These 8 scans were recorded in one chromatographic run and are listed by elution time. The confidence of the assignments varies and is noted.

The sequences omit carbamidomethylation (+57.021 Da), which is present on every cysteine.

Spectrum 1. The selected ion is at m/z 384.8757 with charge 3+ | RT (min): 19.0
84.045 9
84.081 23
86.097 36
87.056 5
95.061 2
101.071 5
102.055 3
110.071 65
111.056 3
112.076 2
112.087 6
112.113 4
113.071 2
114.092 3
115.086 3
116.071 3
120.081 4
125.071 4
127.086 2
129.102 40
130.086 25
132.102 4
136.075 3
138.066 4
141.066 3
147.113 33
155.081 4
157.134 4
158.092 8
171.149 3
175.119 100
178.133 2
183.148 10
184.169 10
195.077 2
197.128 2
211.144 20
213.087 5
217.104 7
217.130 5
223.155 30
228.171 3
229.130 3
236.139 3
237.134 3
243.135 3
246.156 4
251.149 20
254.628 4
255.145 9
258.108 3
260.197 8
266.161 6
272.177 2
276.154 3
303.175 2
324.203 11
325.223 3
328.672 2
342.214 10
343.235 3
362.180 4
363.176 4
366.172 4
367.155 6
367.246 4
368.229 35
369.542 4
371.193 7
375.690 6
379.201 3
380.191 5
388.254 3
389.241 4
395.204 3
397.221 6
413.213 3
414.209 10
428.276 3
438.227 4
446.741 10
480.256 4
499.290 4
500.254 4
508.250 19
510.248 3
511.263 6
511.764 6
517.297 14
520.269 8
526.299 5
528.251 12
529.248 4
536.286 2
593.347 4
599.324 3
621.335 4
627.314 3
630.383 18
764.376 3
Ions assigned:
- y1, 132.102
- y3, 389.241
- y4, 526.299
- b3, 414.209
- b4, 528.251
- b5, 627.314
- b6, 764.376
- b7 2+, 446.741
- b8 2+, 511.263
- y1-H2O, 114.092
- y2-H2O, 243.135
- b4-H2O, 510.248
- b7-NH3 2+, 438.227
- a4, 500.254
- a5, 599.324
- precursor-NH3 3+, 379.201
- immonium E-H2O, 84.045
- immonium K-NH3, 84.081
- immonium L/I, 86.097
- immonium N, 87.056
- immonium Q, 101.071
- immonium E, 102.055
- immonium H, 110.071
- immonium R-NH3, 112.087
- b8 2+ 13C, 511.764
Sequence: [+42.0106]-RSQNVHKEL
Probability correct: 0.30

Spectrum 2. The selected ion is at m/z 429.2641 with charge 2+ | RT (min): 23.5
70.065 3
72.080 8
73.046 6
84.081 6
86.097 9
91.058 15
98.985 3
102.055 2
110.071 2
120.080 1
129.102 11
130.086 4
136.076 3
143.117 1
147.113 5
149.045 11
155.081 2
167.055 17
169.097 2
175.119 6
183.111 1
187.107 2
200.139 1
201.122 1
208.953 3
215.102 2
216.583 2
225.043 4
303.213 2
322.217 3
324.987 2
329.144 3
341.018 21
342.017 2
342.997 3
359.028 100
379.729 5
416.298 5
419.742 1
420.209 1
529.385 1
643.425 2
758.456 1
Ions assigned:
- y1, 175.119
- y3, 416.298
- y4, 529.385
- y5, 643.425
- y5 2+, 322.217
- y6, 758.456
- y6 2+, 379.729
- b2, 215.102
- b3, 329.144
- a2, 187.107
- immonium V, 72.080
- immonium K-NH3, 84.081
- immonium L/I, 86.097
Sequence: VDNLKLR
Probability correct: 0.70

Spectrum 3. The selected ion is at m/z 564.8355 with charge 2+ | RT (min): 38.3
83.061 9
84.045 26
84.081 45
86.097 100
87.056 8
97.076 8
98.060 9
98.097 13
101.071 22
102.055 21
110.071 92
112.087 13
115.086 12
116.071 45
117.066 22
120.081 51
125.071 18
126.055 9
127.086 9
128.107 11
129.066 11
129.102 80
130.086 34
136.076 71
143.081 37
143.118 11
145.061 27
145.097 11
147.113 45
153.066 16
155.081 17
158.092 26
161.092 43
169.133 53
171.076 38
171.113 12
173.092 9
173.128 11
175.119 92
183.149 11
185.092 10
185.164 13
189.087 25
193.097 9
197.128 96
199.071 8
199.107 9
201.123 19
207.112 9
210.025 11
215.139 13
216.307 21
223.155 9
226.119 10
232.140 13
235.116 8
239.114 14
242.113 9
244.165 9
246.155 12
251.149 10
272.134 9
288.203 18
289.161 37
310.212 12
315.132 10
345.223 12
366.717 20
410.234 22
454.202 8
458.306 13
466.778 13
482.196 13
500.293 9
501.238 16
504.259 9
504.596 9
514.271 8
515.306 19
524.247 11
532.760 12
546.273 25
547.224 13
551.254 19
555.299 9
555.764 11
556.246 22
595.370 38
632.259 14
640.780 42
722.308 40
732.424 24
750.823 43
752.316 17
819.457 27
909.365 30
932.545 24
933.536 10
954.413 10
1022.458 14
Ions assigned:
- y1, 175.119
- y2, 246.155
- y3, 345.223
- y4, 458.306
- y5, 595.370
- y6, 732.424
- y6 2+, 366.717
- y7, 819.457
- y7 2+, 410.234
- y8, 932.545
- y8 2+, 466.778
- b2, 197.128
- b3, 310.212
- y1-NH3, 158.092
- a1, 98.097
- a2, 169.133
- immonium L/I, 86.097
- immonium H, 110.071
- immonium R-NH3, 112.087
Sequence: [+26.0157]-VALSHHLVAR
Probability correct: 0.55

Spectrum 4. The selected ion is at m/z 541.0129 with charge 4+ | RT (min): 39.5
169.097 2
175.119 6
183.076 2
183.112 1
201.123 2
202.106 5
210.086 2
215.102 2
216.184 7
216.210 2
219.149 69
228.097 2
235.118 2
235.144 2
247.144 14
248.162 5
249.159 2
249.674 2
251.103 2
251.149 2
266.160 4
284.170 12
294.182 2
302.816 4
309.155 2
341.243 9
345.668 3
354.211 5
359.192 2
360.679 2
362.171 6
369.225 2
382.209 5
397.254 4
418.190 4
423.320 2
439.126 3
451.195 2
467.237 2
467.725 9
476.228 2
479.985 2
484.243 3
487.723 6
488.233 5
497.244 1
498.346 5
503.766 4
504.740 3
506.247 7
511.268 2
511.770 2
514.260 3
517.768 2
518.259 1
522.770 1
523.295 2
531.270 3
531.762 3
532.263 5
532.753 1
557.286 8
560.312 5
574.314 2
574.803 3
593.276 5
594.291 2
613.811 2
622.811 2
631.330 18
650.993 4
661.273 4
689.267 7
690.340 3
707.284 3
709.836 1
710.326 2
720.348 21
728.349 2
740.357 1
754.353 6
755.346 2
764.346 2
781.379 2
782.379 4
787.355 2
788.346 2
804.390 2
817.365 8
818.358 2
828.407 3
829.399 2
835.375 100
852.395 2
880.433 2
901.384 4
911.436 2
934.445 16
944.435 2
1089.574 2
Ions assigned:
- y2, 284.170
- y3, 397.254
- y4, 557.286
- y5, 720.348
- y5 2+, 360.679
- y6, 835.375
- y6 2+, 418.190
- y7, 934.445
- y7 2+, 467.725
- y11 3+, 514.260
- y2-H2O, 266.160
- y6-H2O, 817.365
- y6-NH3, 818.358
- y8-H2O 2+, 532.263
- y8-NH3 2+, 532.753
- FVD internal, 362.171
- DYC internal, 439.126
Sequence: EWTDSFRRFVDYCLHK isolated at M+2
Probability correct: 0.90
Share of listed intensity explained: 39%
Cleavages seen: 7 of 15

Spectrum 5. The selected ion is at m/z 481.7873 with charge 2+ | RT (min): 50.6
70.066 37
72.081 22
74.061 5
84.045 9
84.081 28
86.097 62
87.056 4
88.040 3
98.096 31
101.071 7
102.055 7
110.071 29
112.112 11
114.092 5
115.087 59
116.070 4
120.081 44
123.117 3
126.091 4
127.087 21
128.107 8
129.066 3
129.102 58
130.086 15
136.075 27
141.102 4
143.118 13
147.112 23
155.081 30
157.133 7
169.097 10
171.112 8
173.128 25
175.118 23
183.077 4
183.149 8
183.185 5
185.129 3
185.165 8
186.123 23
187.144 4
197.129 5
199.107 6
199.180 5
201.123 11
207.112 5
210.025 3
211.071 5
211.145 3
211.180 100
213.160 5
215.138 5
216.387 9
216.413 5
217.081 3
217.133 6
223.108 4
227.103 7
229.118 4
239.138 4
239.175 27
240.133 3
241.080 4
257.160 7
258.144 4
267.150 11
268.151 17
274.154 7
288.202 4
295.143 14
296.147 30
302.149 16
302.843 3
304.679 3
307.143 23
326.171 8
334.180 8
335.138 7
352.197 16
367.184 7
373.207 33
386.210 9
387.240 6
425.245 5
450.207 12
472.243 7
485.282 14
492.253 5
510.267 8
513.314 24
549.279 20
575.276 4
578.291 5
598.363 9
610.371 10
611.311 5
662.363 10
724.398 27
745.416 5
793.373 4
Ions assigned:
- y1, 147.112
- y3, 373.207
- y4, 510.267
- y5, 611.311
- y6, 724.398
- b2, 239.175
- y1-H2O, 129.102
- y1-NH3, 130.086
- y2-H2O, 258.144
- y4-H2O, 492.253
- a1, 112.112
- a2, 211.180
- LTH internal, 352.197
- immonium P, 70.066
- immonium V, 72.081
- immonium T, 74.061
- immonium E-H2O, 84.045
- immonium K-NH3, 84.081
- immonium L/I, 86.097
- immonium E, 102.055
- immonium H, 110.071
Sequence: [+26.0157]-LVLTHPEK
Probability correct: 0.65

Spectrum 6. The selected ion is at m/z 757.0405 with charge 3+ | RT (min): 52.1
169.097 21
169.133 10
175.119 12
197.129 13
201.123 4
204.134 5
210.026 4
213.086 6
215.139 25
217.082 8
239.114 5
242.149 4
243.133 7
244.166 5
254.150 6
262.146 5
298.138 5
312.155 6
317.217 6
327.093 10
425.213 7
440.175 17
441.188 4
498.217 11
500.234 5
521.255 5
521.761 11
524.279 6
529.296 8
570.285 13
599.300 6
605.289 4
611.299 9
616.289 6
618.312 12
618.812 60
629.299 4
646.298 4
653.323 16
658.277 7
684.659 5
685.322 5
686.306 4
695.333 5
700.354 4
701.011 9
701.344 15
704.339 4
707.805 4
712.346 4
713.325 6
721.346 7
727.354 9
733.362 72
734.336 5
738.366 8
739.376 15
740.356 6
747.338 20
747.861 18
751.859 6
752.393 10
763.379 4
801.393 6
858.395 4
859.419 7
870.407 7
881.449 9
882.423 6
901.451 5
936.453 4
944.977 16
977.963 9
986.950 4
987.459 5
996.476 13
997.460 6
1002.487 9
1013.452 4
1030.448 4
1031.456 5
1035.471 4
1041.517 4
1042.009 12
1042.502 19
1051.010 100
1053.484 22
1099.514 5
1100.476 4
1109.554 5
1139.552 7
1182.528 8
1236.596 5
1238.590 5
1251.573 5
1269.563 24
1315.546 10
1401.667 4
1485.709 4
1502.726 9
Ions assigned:
- y5, 616.289
- y7, 859.419
- y8, 996.476
- y9, 1109.554
- y10, 1238.590
- y11, 1401.667
- y11 2+, 701.344
- y12, 1502.726
- y12 2+, 751.859
- y13 2+, 801.393
- y15 2+, 901.451
- y16 2+, 944.977
- y17 2+, 1002.487
- y18 2+, 1051.010
- y18 3+, 701.011
- y19 2+, 1099.514
- y19 3+, 733.362
- b2, 169.097
- y10-NH3 2+, 611.299
- y12-NH3, 1485.709
- y16-NH3 2+, 936.453
- y18-H2O 2+, 1042.009
- y18-NH3 2+, 1042.502
- b14-H2O 2+, 740.356
- b19-NH3 2+, 1053.484
- PDSSL internal, 500.234
- PDSSLV internal, 599.300
Sequence: APPDSSLVTYELHSRPEQDK
Probability correct: 0.99
Share of listed intensity explained: 40%
Cleavages seen: 13 of 19
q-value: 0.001

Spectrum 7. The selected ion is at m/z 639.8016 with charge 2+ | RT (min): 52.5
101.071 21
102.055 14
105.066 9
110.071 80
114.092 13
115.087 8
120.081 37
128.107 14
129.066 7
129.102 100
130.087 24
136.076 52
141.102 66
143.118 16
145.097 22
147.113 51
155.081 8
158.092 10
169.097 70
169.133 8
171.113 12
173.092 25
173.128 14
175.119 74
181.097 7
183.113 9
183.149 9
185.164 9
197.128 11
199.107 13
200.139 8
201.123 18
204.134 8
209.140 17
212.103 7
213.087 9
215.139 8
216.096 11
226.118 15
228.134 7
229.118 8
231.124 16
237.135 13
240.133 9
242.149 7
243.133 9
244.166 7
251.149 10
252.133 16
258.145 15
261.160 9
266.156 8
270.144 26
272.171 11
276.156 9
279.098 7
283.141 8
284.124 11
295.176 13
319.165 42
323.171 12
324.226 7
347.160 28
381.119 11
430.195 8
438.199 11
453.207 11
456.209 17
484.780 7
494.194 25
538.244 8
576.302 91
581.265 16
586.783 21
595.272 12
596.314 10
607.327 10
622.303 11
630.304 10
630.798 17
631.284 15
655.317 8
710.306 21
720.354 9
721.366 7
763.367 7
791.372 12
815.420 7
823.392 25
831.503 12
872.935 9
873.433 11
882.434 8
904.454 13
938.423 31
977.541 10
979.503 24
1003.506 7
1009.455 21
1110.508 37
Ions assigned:
- y1, 175.119
- y3, 453.207
- y4, 581.265
- y5, 710.306
- y6, 823.392
- y7, 938.423
- y8, 1009.455
- y9, 1110.508
- b2, 169.097
- b3, 270.144
- b5, 456.209
- y1-NH3, 158.092
- b3-H2O, 252.133
- b4-H2O, 323.171
- b5-H2O, 438.199
- a2, 141.102
- a3, 242.149
- precursor-H2O 2+, 630.798
- precursor-NH3 2+, 631.284
- immonium Q, 101.071
- immonium E, 102.055
- immonium Y, 136.076
Sequence: [+26.0157]-AATADLEQYDR
Probability correct: 0.80

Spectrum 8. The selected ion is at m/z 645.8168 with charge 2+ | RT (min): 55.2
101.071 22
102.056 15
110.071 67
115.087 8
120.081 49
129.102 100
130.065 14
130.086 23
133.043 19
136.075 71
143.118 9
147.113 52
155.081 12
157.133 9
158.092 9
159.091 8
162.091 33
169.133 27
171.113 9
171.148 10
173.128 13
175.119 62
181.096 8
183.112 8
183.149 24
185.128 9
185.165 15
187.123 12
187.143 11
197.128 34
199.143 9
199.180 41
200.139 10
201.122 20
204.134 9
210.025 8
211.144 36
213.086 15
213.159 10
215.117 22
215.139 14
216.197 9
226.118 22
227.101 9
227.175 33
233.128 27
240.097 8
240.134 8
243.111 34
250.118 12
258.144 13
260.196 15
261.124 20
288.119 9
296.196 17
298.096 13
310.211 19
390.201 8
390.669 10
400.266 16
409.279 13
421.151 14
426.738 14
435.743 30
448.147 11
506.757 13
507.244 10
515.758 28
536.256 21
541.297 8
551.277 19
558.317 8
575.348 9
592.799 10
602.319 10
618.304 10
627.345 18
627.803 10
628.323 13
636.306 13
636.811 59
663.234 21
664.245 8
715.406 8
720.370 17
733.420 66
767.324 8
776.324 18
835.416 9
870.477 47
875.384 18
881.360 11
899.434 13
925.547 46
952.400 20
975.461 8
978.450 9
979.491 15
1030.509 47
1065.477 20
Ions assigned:
- y1, 175.119
- y5, 575.348
- y7, 733.420
- y8, 870.477
- y8 2+, 435.743
- y9, 1030.509
- y9 2+, 515.758
- y10 2+, 551.277
- b2, 261.124
- b3, 421.151
- y1-NH3, 158.092
- y7-H2O, 715.406
- y8-H2O 2+, 426.738
- y9-H2O 2+, 506.757
- y9-NH3 2+, 507.244
- b2-H2O, 243.111
- a1, 162.091
- a2, 233.128
- precursor-H2O 2+, 636.811
- immonium H, 110.071
- immonium F, 120.081
- immonium C(cam), 133.043
Sequence: [+42.0106]-FACHSASLTVR
Probability correct: 0.85
Share of listed intensity explained: 34%
Cleavages seen: 6 of 10
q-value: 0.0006

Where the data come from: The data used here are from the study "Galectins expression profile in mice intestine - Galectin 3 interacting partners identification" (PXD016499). The sample is from Mus musculus. Sample conditions: strain: C57BL/6; material: jejunum enterocytes. Proteolysis: trypsin. These are HCD spectra.